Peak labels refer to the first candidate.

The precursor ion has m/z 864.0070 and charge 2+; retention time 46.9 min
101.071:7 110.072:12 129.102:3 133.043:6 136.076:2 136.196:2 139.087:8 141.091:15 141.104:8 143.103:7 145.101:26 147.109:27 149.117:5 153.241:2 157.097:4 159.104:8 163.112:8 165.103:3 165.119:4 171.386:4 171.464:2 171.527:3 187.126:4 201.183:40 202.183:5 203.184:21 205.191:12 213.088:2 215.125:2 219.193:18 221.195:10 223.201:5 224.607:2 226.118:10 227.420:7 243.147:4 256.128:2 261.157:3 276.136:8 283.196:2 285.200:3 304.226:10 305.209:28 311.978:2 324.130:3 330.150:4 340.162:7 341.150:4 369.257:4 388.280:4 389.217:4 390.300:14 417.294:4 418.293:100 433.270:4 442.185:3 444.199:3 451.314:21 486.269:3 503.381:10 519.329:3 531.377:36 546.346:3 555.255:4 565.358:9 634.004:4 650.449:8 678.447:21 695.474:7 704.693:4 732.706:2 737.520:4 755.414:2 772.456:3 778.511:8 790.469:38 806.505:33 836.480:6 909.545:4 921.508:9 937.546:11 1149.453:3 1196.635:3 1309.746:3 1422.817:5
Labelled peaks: 451.31 (y1 +K(itraq8)) | 565.36 (y2 +N) | 790.47 (y4 +PQ) | 921.51 (y5 +M) | 1196.64 (y7 +FQ) | 418.29 (b1 +(itraq8)-L) | 531.38 (b2 +I) | 678.45 (b3 +F) | 806.51 (b4 +Q) | 937.55 (b5 +M) | 772.46 (y4-H2O) | 390.30 (a1) | 503.38 (a2) | 650.45 (a3) | 778.51 (a4) | 909.55 (a5) | 340.16 (internal-PQN) | 389.22 (internal-IFQ) | 101.07 (imm. Q) | 305.21 (whole tag)
Possible peptides:
1) (itraq8)-LIFQMPQNK(itraq8) (prob. 0.99)
Modified residues: an iTRAQ 8-plex tag on the N-terminus and an iTRAQ 8-plex tag on K9
Molecular formula: C65[13C]14H131N19[15N]2O19S
Error: -3.9 ppm
Matched intensity: 47%
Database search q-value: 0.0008
Residues the ladder does not order: P6-Q7

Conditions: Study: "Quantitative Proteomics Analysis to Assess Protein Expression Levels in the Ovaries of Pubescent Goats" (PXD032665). The material is from Capra hircus. Protease used: trypsin. Instrument used: Q Exactive HF.